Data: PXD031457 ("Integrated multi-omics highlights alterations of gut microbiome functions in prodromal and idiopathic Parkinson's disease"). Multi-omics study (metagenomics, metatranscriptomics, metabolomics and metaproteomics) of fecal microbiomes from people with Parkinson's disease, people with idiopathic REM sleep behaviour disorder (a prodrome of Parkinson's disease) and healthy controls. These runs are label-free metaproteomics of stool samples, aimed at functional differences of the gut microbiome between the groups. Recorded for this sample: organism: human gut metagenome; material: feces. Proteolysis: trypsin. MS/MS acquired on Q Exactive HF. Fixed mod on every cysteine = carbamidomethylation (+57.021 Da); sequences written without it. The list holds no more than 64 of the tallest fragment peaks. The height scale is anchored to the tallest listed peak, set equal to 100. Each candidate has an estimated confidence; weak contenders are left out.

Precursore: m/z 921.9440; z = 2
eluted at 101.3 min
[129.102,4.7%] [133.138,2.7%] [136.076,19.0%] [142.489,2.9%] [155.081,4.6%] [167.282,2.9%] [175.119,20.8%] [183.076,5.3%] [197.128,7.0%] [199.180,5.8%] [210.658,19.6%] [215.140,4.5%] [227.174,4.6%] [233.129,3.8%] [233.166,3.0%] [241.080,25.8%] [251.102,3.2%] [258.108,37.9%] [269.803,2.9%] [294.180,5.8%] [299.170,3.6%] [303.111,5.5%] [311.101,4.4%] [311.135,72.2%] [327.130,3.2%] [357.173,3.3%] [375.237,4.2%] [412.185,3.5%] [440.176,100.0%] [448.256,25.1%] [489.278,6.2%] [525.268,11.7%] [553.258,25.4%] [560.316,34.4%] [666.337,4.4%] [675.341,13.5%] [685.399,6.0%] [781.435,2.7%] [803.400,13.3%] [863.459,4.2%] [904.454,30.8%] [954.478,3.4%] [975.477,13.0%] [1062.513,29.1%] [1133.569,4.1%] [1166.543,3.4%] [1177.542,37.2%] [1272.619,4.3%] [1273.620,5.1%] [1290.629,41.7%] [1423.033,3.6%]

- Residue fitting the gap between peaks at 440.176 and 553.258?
  A difference of 113.082 is observed; it matches leucine or isoleucine (L/I), residue mass 113.084.

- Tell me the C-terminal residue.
  Arginine, R.

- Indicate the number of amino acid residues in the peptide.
  17 residues.

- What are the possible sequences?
  1) (pyro)-QAQEILDSATQDANSIR (prob. 99%)

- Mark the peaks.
  b4 (440.176), b3 (311.135), y12 (1290.629), internal QE (258.108), y11 (1177.542), y5 (560.316), y8 (904.454), y10 (1062.513), b5 (553.258), y1 (175.119), y6 (675.341), y7 (803.400), y9 (975.477), a5 (525.268), y4 (489.278), internal IL-CO (199.180), b2 (183.076), y12-NH3 (1273.620), internal IL (227.174), a2 (155.081), b6 (666.337), y12-H2O (1272.619), y3 (375.237), a4 (412.185)